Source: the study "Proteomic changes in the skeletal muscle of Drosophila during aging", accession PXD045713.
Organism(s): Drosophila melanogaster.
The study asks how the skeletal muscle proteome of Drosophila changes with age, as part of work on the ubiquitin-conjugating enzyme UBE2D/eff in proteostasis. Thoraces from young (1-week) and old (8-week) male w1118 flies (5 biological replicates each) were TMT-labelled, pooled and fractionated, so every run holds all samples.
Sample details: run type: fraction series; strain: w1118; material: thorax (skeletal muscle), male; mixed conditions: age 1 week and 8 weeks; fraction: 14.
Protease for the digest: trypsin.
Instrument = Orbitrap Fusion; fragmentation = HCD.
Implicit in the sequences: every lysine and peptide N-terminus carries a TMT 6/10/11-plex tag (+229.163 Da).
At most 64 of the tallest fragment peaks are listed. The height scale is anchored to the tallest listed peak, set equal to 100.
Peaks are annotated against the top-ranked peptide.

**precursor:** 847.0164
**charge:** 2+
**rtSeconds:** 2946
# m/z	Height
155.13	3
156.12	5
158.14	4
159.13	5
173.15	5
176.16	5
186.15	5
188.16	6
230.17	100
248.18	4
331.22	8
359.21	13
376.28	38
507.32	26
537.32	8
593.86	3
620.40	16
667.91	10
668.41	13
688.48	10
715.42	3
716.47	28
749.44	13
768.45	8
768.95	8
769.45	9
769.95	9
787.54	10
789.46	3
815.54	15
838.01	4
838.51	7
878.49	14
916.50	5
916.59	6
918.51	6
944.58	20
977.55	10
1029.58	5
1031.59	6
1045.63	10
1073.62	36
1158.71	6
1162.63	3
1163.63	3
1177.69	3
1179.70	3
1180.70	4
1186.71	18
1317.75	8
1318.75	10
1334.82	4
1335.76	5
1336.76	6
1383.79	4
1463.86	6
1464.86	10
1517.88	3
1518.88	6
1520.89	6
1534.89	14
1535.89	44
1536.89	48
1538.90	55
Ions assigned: y1 (376.28); y2 (507.32); y3 (620.40); y4 (749.44); y5 (878.49); y6 (977.55); y7 (1334.82); y7²⁺ (667.91); b1 (359.21); b2 (716.47); b3 (815.54); b4 (944.58); b5 (1073.62); b5²⁺ (537.32); b6 (1186.71); b6²⁺ (593.86); b7 (1317.75); a1 (331.22); a2 (688.48); a3 (787.54); a4 (916.59); a5 (1045.63); a6 (1158.71); precursor-H2O²⁺ (838.01); internal-KVEE (715.42); tag ion (230.17); y7²⁺ iso1 (668.41); precursor-H2O²⁺ iso1 (838.51); b7 iso1 (1318.75)
First choice: EKVEEIMK
Estimated probability: 99%
Mods: only the fixed ones
Chemical formula: C67[13C]12H136N13[15N]3O21S
Intensity explained: 59%
Taxon: Drosophila melanogaster
Order not fixed by the main ion series: none